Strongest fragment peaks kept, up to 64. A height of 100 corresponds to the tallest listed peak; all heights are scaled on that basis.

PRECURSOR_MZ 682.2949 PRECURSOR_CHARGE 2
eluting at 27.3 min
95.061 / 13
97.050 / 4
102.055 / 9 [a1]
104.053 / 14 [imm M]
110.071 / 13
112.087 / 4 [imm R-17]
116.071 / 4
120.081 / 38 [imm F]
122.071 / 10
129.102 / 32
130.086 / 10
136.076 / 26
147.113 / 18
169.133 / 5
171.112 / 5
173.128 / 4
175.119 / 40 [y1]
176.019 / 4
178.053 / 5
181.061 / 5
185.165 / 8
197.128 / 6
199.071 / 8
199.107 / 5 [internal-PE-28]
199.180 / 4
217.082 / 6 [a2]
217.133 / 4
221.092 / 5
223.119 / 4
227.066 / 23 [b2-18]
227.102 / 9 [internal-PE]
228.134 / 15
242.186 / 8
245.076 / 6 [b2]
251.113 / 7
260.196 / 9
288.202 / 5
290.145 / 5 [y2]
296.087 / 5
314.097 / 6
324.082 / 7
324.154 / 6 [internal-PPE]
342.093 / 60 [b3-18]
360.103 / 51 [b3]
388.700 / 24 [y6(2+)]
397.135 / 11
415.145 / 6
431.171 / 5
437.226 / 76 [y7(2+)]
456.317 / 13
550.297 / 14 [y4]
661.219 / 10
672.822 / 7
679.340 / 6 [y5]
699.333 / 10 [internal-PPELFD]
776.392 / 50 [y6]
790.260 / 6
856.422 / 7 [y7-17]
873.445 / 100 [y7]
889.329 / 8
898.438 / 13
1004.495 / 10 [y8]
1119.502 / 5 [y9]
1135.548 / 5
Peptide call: EDDMPPELFDR
Probability correct: 0.99
PTMs: none | Error: -0.7 ppm | Backbone bonds with an ion: 8 of 10 | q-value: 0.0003 | Neutral mass: 1362.575 Da

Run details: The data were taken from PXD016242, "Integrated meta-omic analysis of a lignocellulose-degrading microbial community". Recorded for this sample: organism: SEM1b microbial consortium (Ruminiclostridium thermocellum, Coprothermobacter proteolyticus, Methanothermobacter thermautotrophicus and others); material: cells from culture; medium: spruce cellulose medium; time: 18 h. Proteolytic enzyme: trypsin. These are HCD spectra acquired on Q Exactive.